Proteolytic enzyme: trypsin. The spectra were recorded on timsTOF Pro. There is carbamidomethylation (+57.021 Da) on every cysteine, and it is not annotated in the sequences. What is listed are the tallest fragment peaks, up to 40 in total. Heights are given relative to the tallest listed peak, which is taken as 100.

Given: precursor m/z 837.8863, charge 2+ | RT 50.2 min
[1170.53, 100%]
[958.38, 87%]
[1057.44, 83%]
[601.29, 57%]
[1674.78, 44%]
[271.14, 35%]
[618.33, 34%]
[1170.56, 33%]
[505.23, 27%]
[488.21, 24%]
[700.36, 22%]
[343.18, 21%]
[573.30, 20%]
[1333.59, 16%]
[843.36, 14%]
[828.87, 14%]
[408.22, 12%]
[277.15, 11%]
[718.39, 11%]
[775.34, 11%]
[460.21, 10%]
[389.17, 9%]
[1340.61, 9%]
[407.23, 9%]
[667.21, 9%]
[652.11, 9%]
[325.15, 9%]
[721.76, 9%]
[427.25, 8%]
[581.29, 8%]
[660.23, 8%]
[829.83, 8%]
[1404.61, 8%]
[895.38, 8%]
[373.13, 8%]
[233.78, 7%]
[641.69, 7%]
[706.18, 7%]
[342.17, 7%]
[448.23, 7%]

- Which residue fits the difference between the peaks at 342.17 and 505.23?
  The gap amounts to 163.06; the matching residue is tyrosine (Y) at residue mass 163.06.

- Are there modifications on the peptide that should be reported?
  Yes, this peptide has oxidation on M10.

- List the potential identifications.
  GNVAYLVDDM[+15.9949]SSPYK
Confidence: high

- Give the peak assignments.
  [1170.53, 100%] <y10>
[958.38, 87%] <y8>
[1057.44, 83%] <y9>
[601.29, 57%] <b6-NH3>
[1674.78, 44%] <unassigned>
[271.14, 35%] <b3>
[618.33, 34%] <b6>
[1170.56, 33%] <unassigned>
[505.23, 27%] <b5>
[488.21, 24%] <b5-NH3>
[700.36, 22%] <b7-NH3>
[343.18, 21%] <unassigned>
[573.30, 20%] <unassigned>
[1333.59, 16%] <y11>
[843.36, 14%] <y7>
[828.87, 14%] <prec-H2O^2+>
[408.22, 12%] <unassigned>
[277.15, 11%] <internal YL>
[718.39, 11%] <unassigned>
[775.34, 11%] <unassigned>
[460.21, 10%] <unassigned>
[389.17, 9%] <unassigned>
[1340.61, 9%] <unassigned>
[407.23, 9%] <y3>
[667.21, 9%] <unassigned>
[652.11, 9%] <unassigned>
[325.15, 9%] <b4-NH3>
[721.76, 9%] <unassigned>
[427.25, 8%] <unassigned>
[581.29, 8%] <y5>
[660.23, 8%] <unassigned>
[829.83, 8%] <unassigned>
[1404.61, 8%] <y12>
[895.38, 8%] <unassigned>
[373.13, 8%] <unassigned>
[233.78, 7%] <unassigned>
[641.69, 7%] <unassigned>
[706.18, 7%] <unassigned>
[342.17, 7%] <b4>
[448.23, 7%] <unassigned>

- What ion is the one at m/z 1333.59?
  At m/z 1333.59: y11, corresponding to the last 11 residues (YLVDDMSSPYK), charge 1+.

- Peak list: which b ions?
  b3, b4, b5 and b6.

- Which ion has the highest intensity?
  The identity of the m/z 1170.53 peak is y10: the last 10 residues (LVDDMSSPYK), charge 1+.